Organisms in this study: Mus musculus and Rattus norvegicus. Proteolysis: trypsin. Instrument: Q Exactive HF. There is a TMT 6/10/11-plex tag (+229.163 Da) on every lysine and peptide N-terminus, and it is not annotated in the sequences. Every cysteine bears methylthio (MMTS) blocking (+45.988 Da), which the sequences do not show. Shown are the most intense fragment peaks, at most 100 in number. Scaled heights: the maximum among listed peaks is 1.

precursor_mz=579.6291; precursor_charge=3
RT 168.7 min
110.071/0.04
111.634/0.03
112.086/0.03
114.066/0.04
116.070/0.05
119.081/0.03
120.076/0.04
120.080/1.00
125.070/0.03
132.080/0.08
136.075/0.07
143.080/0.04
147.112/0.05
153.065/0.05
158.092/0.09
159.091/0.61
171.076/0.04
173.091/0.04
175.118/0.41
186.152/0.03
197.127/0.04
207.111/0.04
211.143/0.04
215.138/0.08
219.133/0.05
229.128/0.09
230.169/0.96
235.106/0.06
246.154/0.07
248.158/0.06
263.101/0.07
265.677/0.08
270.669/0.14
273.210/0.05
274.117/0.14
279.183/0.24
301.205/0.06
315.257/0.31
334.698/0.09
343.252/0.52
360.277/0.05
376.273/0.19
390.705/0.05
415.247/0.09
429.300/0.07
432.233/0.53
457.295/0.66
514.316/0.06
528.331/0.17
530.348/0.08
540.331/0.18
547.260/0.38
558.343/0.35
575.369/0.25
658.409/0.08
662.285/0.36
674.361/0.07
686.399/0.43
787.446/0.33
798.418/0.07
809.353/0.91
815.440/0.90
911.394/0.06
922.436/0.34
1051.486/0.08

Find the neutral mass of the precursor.
In daltons, 1735.865, from (m/z − 1.00728) × 3.

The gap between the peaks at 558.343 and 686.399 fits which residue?
It works out to 128.056, which fits glutamine (Q) (residue mass 128.059).

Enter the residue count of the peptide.
The peptide has 12 residues.

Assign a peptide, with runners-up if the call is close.
LNTQEIFDDWAR
Chance of being right: 99%

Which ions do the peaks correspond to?
y1 = 175.118, y2 = 246.154, y3 = 432.233, y4 = 547.260, y5 = 662.285, y6 = 809.353, y7 = 922.436, y8 = 1051.486, b1 = 343.252, b2 = 457.295, b3 = 558.343, b4 = 686.399, b5 = 815.440, y1-NH3 = 158.092, y2-NH3 = 229.128, b3-H2O = 540.331, b5-NH3 = 798.418, a1 = 315.257, a2 = 429.300, a3 = 530.348, a4 = 658.409, a5 = 787.446, internal FD-CO = 235.106, internal FD = 263.101, imm R-NH3 = 112.086, imm F = 120.080, imm W = 159.091, tag ion = 230.169

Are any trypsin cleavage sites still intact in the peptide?
None.